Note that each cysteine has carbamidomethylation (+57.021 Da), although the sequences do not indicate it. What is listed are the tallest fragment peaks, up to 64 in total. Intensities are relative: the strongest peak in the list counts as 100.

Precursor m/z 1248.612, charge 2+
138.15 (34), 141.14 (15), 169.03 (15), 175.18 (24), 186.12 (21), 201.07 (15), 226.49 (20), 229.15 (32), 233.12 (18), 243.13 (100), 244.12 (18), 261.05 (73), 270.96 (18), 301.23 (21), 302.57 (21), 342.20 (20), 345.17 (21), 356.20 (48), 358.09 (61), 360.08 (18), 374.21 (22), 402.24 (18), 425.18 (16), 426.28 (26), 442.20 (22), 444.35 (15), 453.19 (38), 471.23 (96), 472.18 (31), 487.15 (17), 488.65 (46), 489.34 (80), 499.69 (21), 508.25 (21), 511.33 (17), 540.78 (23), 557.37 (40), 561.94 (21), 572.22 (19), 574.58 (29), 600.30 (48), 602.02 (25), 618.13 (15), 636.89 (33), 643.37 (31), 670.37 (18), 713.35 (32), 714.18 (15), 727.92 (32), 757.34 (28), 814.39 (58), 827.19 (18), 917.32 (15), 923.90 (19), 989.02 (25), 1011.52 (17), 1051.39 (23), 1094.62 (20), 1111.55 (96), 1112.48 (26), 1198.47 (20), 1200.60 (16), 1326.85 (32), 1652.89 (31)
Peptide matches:
#1 MELDLELPAGTGASPAEGGGPGSGGLR (0.90)
Modifications: none
Molecular formula: C104H170N30O39S
Share of listed intensity explained: 50%
Cleavages seen: 13 of 26
Source protein: P2R1A-PPP2R2A-interacting phosphatase regulator 1 (Pabir1, Q6AYT4)
Residues: 6-32
Order not shown by the fragments: M1-E2, D4-L7, P8-T11, G12-A13, P15-E17, P21-G22, G25-L26
Ion assignments:
m/z 175.18: y1
m/z 345.17: y3
m/z 402.24: y4
m/z 489.34: y5
m/z 643.37: y7
m/z 757.34: y9
m/z 814.39: y10
m/z 1111.55: y13
m/z 1198.47: y14
m/z 1326.85: y16
m/z 1652.89: y20
m/z 827.19: y20^2+
m/z 261.05: b2
m/z 374.21: b3
m/z 1094.62: y13-NH3
m/z 243.13: b2-H2O
m/z 356.20: b3-H2O
m/z 471.23: b4-H2O
m/z 713.35: b6-H2O
m/z 1051.39: b10-H2O
m/z 233.12: a2
m/z 472.18: b4-H2O isotope
m/z 714.18: b6-H2O isotope
m/z 1112.48: y13 isotope

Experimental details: The sample comes from Rattus norvegicus. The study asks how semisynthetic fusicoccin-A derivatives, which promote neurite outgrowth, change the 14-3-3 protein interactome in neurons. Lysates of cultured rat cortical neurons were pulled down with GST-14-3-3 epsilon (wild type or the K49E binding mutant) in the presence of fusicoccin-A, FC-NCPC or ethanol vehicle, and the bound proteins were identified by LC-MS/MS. Sample details: material: cortical neuron lysate; time: 7 days in vitro; extract: GST-14-3-3 epsilon pull-down. Proteolytic enzyme: trypsin. Which instrument? Orbitrap Fusion. Fragment tolerance: 0.5 m/z.